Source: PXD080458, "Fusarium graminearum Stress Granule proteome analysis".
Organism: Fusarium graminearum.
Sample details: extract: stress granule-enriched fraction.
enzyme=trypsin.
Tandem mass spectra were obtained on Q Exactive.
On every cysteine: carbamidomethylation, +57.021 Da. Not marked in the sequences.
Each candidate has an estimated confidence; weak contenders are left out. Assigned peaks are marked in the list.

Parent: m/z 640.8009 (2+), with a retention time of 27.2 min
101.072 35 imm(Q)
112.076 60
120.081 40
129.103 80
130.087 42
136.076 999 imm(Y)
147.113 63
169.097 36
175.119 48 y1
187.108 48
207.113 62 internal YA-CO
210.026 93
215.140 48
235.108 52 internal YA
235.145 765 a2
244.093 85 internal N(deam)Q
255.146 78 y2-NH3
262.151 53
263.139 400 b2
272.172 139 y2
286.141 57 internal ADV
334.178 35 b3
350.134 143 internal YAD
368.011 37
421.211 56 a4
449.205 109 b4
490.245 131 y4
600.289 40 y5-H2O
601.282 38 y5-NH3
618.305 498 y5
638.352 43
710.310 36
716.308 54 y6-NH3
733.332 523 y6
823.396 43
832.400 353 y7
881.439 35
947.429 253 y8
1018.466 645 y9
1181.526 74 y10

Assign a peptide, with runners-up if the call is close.
VYADVN(deam)QSMPR (confidence 0.99)

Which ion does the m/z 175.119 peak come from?
Ion: y1. m/z: 175.119. Corresponds to the last residue (R), charge 1+.

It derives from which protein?
Casein kinase II subunit alpha (FUG_LOCUS541953, A0A4E9EKC2, Gibberella zeae), residues 4 to 14; it is shared, with other genes numbering 1.